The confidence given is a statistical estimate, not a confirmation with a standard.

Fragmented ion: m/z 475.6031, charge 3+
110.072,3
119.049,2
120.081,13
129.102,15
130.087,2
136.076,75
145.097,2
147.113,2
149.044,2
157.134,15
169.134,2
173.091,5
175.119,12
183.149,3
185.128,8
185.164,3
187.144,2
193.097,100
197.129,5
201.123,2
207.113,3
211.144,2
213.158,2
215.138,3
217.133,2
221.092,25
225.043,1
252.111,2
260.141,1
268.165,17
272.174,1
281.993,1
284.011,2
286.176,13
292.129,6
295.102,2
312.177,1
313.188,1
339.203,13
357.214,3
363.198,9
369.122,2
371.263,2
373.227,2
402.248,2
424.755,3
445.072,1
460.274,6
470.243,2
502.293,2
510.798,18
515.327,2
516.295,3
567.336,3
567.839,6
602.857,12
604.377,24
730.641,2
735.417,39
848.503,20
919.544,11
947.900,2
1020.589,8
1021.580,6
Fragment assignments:
  136.076 imm(Y)
  145.097 internal-TA-CO
  157.134 internal-AL-CO
  173.091 internal-TA
  175.119 y1+
  185.128 internal-AL
  187.144 internal-LT-CO
  193.097 a2+
  197.129 internal-LT-H2O
  201.123 internal-LS
  215.138 internal-LT
  221.092 b2+
  260.141 internal-MK
  268.165 internal-ALT-H2O
  286.176 internal-ALT
  292.129 b3+
  357.214 internal-ALTA
  363.198 y3+
  373.227 internal-LMK
  424.755 y7++
  460.274 y8++
  510.798 y9++
  567.336 y10++
  602.857 y11++
  604.377 y5+
  735.417 y6+
  848.503 y7+
  919.544 y8+
  1020.589 y9+
Call: GYALTALMKLSTR [about even, 50%]; GYALTAIMKLSTR [about even, 50%]

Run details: The sample was sourced from Homo sapiens. The digest was prepared with trypsin. Frag. method: HCD.